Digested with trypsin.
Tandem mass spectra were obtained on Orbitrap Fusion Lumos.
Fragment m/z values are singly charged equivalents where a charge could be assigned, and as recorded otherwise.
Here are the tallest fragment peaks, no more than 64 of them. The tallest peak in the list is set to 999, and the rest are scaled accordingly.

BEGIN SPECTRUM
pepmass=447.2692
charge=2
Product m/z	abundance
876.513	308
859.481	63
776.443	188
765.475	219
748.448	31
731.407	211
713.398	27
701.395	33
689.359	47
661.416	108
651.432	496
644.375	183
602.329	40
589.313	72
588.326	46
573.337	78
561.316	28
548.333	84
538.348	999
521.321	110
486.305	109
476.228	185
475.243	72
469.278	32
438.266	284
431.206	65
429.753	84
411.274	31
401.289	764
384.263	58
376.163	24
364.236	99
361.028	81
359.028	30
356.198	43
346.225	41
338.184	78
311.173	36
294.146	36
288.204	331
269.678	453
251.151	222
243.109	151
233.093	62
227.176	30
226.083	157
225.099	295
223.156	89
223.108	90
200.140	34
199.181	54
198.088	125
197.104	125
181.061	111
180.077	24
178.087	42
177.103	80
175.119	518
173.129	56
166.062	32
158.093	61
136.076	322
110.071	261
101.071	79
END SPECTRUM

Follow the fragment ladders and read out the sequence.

The precursor ion (m/z 447.2692, charge 2+) has a neutral mass of 892.524 Da.

Starting from water plus a proton (19.018), the y series reads from the C-terminus:
y1 175.119: +156.101 = R
y2 288.204: +113.085 = L/I
y3 401.289: +113.085 = L/I
y4 538.348: +137.059 = H
y5 651.432: +113.084 = L/I
y6 765.475: +114.043 = N
Subtracting the last y ion from MH+: 128.06 = Q

Start at 1.007 (a proton) and follow the b series from the N-terminus:
b2 243.109: +242.102 = maybe N + Q; order not shown
b3 356.198: +113.089 = L/I

The sequence assigned to this spectrum is QNIHLIR, and its computed mass is 892.524 Da. The mass differences alone cannot distinguish L from I.

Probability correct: 0.99
Annotated peaks: y4 at 538.348; y3 at 401.289; y1 at 175.119; y5 at 651.432; y4^2+ at 269.678; y2 at 288.204; b2-18 at 225.099; parent-18^2+ at 438.266; imm. H at 110.071; internal IH at 251.151; y6 at 765.475; b4-17 at 476.228; b2-17 at 226.083; b2 at 243.109; y4-17 at 521.321; internal IHL at 364.236; internal IH-28 at 223.156; a1 at 101.071; b3-18 at 338.184; b5-17 at 589.313; b4-18 at 475.243; y1-17 at 158.093; y3-17 at 384.263; internal LI-28 at 199.181; b5-18 at 588.326; b3 at 356.198; y6-17 at 748.448; internal LI at 227.176